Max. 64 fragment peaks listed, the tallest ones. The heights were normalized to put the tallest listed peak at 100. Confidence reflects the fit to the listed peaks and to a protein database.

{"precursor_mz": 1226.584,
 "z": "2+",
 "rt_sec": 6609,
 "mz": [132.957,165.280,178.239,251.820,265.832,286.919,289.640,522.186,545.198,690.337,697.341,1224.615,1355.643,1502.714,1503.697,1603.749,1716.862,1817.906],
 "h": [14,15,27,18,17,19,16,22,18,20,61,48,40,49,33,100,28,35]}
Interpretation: YNDELTLTFMSNNLVGGFFNR
Chance of being right: 90%
PTMs: none; Explained intensity: 66%; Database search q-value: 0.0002
Matched peaks: 697.34 (y6), 1224.62 (y11), 1355.64 (y12), 1502.71 (y13), 1603.75 (y14), 1716.86 (y15), 1817.91 (y16), 522.19 (b4)

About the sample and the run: Sample conditions: organism: Saccharomyces cerevisiae. Proteins were proteolysed with trypsin. Peptides were fragmented with HCD.